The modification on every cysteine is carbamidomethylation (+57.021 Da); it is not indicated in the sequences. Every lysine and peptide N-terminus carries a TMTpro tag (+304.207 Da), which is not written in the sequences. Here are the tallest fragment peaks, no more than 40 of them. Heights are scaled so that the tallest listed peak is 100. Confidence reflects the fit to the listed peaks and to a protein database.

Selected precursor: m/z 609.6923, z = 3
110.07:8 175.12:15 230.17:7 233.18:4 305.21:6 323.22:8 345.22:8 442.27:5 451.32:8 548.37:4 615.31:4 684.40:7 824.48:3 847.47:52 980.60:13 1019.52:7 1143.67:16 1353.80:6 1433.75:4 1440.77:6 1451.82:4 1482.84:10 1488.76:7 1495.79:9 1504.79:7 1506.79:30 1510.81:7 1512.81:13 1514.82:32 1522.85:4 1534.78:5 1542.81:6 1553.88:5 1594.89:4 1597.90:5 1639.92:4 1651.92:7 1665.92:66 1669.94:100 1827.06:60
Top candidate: AKGDYPLEAVR
ID confidence: firm
Mods: only the fixed ones; Monoisotopic mass: 1826.0547 Da; Mass error: +0.2 ppm; Share of listed intensity explained: 37%; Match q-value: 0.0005; Observed mass: 1826.055 Da; Termini: one end was not made by the enzyme; Residues whose order the peaks leave open: G3-D4, P6-L7
Peak labels: {"175.12": "y1", "305.21": "tag ion", "345.22": "y3", "684.40": "y6", "847.47": "y7", "980.60": "b4", "1019.52": "y9", "1143.67": "b5", "1353.80": "b7", "1451.82": "y10", "1482.84": "b8", "1553.88": "b9", "1827.06": "parent"}

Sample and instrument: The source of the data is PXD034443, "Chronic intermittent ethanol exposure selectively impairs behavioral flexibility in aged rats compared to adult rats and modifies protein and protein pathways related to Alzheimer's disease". Organism of origin: Rattus norvegicus. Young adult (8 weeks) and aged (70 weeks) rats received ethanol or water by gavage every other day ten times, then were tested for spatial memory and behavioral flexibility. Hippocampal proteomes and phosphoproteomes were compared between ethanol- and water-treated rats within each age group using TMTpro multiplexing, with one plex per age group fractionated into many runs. Sample conditions: material: hippocampus; time: aged (70 weeks old at start); tmt mix: ethanol gavage and water gavage rats; fraction: 4. The digesting enzyme was trypsin. Which instrument? Q Exactive HF.